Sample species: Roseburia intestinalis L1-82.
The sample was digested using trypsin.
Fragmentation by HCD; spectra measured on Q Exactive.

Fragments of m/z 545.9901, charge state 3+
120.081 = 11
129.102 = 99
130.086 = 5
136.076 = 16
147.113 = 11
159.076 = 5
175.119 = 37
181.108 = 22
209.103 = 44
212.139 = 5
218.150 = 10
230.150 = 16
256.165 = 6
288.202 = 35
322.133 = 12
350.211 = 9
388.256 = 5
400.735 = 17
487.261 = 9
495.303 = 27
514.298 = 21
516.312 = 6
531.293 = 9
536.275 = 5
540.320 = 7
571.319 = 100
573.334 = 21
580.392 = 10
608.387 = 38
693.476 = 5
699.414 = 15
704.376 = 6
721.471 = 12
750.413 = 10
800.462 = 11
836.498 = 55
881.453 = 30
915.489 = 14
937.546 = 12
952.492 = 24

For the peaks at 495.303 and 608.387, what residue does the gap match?
Gap 113.084: leucine or isoleucine (L/I), residue mass 113.084.

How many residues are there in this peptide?
The peptide has 15 residues.

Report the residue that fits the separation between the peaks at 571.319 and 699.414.
A residue mass of 128.095, that of lysine (K), matches the observed gap of 128.095.

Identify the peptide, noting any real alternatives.
  RPVAALLDTKGPEIR (near certain, 99%)

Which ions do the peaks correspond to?
175.12 -> y1, 288.20 -> y2, 514.30 -> y4, 571.32 -> y5, 699.41 -> y6, 350.21 -> y6²⁺, 800.46 -> y7, 400.74 -> y7²⁺, 915.49 -> y8, 495.30 -> b5, 608.39 -> b6, 721.47 -> b7, 836.50 -> b8, 937.55 -> b9, 580.39 -> a6, 693.48 -> a7, 212.14 -> internal TK-H2O, 230.15 -> internal TK, 256.17 -> internal AAL
Further peaks fit a co-eluting peptide: M(ox)KVGVIGAGTMGQGIAK (3+), giving 147.11 -> y1, 218.15 -> y2, 388.26 -> y4, 516.31 -> y5, 531.29 -> b5, 573.33 -> y6, 704.38 -> y7